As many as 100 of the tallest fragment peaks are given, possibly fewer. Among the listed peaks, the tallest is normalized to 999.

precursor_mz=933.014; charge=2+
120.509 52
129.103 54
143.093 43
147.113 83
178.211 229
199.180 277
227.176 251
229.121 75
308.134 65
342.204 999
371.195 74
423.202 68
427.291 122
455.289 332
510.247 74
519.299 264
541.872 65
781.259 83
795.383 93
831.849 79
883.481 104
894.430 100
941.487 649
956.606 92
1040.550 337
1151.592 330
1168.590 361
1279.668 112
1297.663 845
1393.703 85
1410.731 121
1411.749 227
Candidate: ILDLLEQVGEHVC(+57.02)LVK - almost certain, 99%
Theoretical neutral mass: 1864.0128 Da
Matched intensity: 72%
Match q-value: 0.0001
Source protein: Uridine 5'-monophosphate synthase (LOC113492106, A0A7E5VAA5)
Taxon: Trichoplusia ni
Order not shown by the fragments: E6-Q7, G9-V12, C13-V15
Interpreted peaks: y1+ 147.113, y4+ 519.299, y8+ 941.487, y9+ 1040.550, y11+ 1297.663, y12+ 1410.731, b2+ 227.176, b3+ 342.204, b4+ 455.289, y1-H2O+ 129.103, y10-NH3+ 1151.592, a2+ 199.180, a4+ 427.291, internal-LD 229.121, internal-LEQ 371.195, internal-VGEH 423.202

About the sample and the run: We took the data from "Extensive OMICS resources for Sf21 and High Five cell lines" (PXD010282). The study covers Spodoptera frugiperda and Trichoplusia ni. Sample conditions: strain: High Five; material: cells; extract: tryptic peptides, high pH reversed-phase prefractionated; method: MaxQuant Andromeda peak list, HCD FTMS. Protein digestion was performed with trypsin. Note that fragments of known charge are reported as if singly charged.